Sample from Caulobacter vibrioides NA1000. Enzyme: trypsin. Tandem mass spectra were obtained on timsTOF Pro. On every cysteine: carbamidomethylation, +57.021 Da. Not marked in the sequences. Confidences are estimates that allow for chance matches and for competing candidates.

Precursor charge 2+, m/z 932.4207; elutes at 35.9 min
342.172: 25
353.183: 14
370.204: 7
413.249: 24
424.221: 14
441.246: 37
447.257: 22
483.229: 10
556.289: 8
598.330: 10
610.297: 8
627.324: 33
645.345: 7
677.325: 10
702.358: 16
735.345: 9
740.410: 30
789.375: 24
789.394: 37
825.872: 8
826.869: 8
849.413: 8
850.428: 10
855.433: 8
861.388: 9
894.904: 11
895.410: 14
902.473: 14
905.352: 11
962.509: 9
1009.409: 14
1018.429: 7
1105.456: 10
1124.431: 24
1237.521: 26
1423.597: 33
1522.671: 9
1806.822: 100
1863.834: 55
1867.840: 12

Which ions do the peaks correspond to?
677.325 y6, 1009.409 y9 +DCG, 1124.431 y10 +D, 1237.521 y11 +L, 1423.597 y12 +W, 1522.671 y13 +V, 825.872 y14++ +Q, 861.388 y15++ +A, 342.172 b4, 441.246 b5 +V, 627.324 b6 +W, 740.410 b7 +L, 855.433 b8 +D, 424.221 b5-NH3, 610.297 b6-NH3, 413.249 a5, 1863.834 parent

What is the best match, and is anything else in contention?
{"AAAQVWLDDCGDCVGVK": "99%"}

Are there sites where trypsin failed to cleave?
Missed sites: 0.

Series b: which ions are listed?
b4, b5, b6, b7 and b8.

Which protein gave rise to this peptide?
Patatin-like phospholipase (CCNA_03494, A0A0H3CD81), residues 327 to 343.